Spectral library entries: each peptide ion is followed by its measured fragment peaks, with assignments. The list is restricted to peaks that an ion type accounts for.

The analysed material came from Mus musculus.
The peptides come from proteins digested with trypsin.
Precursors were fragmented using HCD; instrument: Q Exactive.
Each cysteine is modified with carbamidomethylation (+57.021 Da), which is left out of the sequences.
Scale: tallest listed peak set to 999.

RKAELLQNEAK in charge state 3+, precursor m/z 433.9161
- (101.071, 201) immonium Q
- (102.055, 339) immonium E
- (112.087, 146) immonium R-NH3
- (129.102, 999) y1-H2O+
- (130.086, 424) y1-NH3+
- (147.112, 484) y1+
- (218.149, 588) y2+
- (226.081, 163) int(NE-H2O)
- (243.109, 157) int(QN)
- (244.092, 189) int(NE)
- (299.687, 345) b5++
- (329.181, 212) y3-H2O+
- (372.150, 132) int(QNE)
- (457.286, 166) a4+
- (461.234, 401) y4+
- (485.282, 953) b4+
- (570.371, 367) a5+
- (571.282, 226) y5-H2O+
- (572.266, 667) y5-NH3+
- (589.293, 600) y5+
- (598.365, 869) b5+
- (683.453, 175) a6+
- (702.376, 418) y6+
- (711.451, 223) b6+
Probability correct: 99%

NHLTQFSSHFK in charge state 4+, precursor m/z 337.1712
- (101.071, 108) immonium Q
- (110.071, 303) immonium H
- (120.081, 999) immonium F
- (129.102, 152) y1-H2O+
- (130.086, 95) y1-NH3+
- (147.112, 135) y1+
- (225.098, 99) int(SH)
- (235.082, 224) b2-NH3+
- (252.108, 424) b2+
- (285.134, 85) int(HF)
- (294.181, 163) y2+
- (303.156, 123) y5++
- (312.129, 125) int(SSH)
- (365.193, 169) b3+
- (372.166, 63) int(SHF)
- (431.240, 105) y3+
- (432.206, 96) y7-NH3++
- (448.230, 87) b4-H2O+
- (518.270, 117) y4+
- (605.303, 214) y5+
Probability correct: 99%

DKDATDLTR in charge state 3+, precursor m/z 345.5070
- (74.060, 612) immonium T
- (84.081, 500) immonium K-NH3
- (86.097, 999) immonium L/I
- (88.039, 581) a1+
- (158.092, 128) y1-NH3+
- (175.118, 638) y1+
- (226.117, 149) b2-H2O+
- (244.128, 81) b2+
- (259.139, 122) y2-NH3+
- (276.166, 927) y2+
- (341.144, 141) b3-H2O+
- (359.155, 154) b3+
- (371.239, 72) y3-H2O+
- (389.249, 546) y3+
- (430.192, 151) b4+
- (486.266, 130) y4-H2O+
- (504.276, 454) y4+
- (513.228, 67) b5-H2O+
- (646.266, 73) b6+
Probability correct: 99%

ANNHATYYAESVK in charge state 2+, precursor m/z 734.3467
- (110.071, 747) immonium H
- (129.102, 570) y1-H2O+
- (130.086, 570) y1-NH3+
- (136.075, 440) immonium Y
- (147.112, 999) y1+
- (169.060, 148) b2-NH3+
- (186.087, 321) b2+
- (209.102, 229) int(HA)
- (224.113, 158) int(NH-CO)
- (246.181, 346) y2+
- (252.109, 246) int(NH)
- (333.212, 558) y3+
- (409.194, 714) a4+
- (437.189, 545) b4+
- (462.253, 218) y4+
- (480.232, 183) a5+
- (508.225, 410) b5+
- (533.293, 323) y5+
- (584.784, 385) y10++
- (591.261, 148) b6-H2O+
- (609.273, 273) b6+
- (696.354, 287) y6+
- (725.833, 418) precursor-NH3++
- (754.325, 146) b7-H2O+
- (772.335, 297) b7+
- (859.416, 319) y7+
- (935.400, 385) b8+
- (960.465, 724) y8+
- (1006.433, 289) b9+
- (1031.502, 897) y9+
- (1135.479, 204) b10+
- (1168.560, 194) y10+
- (1204.500, 277) b11-H2O+
Probability correct: 99%

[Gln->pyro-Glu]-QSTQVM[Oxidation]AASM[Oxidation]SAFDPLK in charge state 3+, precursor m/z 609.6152
- (129.102, 374) y1-H2O+
- (130.086, 218) y1-NH3+
- (147.112, 413) y1+
- (357.249, 999) y3+
- (428.177, 249) b4+
- (472.275, 160) y4+
- (527.245, 259) b5+
- (619.345, 215) y5+
- (674.277, 154) b6+
- (690.382, 214) y6+
- (777.412, 643) y7+
Probability correct: 99%